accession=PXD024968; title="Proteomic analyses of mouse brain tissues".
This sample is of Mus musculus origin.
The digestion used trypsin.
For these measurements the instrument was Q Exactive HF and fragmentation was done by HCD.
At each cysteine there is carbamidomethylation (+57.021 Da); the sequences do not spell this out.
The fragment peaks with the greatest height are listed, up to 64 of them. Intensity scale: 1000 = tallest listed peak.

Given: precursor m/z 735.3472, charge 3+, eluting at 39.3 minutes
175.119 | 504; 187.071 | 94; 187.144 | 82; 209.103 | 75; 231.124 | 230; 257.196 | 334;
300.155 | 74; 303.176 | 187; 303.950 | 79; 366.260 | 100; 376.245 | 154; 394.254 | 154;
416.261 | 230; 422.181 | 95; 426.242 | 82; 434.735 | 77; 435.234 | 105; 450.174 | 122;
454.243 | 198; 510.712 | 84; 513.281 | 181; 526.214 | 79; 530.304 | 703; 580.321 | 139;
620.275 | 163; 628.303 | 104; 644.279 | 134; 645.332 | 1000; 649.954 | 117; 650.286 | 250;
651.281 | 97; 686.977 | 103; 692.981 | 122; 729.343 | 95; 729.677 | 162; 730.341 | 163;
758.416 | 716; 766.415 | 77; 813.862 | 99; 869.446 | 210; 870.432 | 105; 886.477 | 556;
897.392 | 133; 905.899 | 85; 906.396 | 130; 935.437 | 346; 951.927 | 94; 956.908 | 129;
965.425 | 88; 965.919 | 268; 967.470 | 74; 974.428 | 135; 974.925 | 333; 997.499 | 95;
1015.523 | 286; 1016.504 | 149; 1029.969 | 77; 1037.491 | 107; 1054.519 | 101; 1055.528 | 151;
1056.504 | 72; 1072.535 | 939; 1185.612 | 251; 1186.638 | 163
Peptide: KKHADSVAELGEQIDNLQR and an iron(III) ion in place of three protons (+52.911 Da), position not fixed by the fragments
Estimated probability: 90%
Explained peaks: [(645.332, "y5"), (1072.535, "y9"), (758.416, "y6"), (530.304, "y4"), (886.477, "y7"), (175.119, "y1"), (257.196, "b2"), (1015.523, "y8"), (965.919, "y17-NH3++"), (1185.612, "y10"), (650.286, "y17+++ 13C"), (416.261, "y3"), (869.446, "y7-NH3"), (303.176, "y2"), (513.281, "y4-NH3"), (729.677, "parent-NH3+++"), (394.254, "b3"), (376.245, "b3-H2O"), (1055.528, "y9-NH3"), (580.321, "b5"), (974.428, "y17++"), (897.392, "y16-NH3++"), (906.396, "y16++ 13C"), (649.954, "y17+++"), (435.234, "y7-NH3++"), (628.303, "y5-NH3"), (1054.519, "y9-H2O"), (366.260, "a3"), (651.281, "b12-NH3++"), (997.499, "y8-H2O"), (729.343, "parent-H2O+++"), (187.071, "internal AD"), (965.425, "y17-H2O++"), (905.899, "y16++"), (766.415, "b7"), (1029.969, "y18-NH3++"), (434.735, "y7-H2O++"), (209.103, "internal HA"), (300.155, "internal LGE")]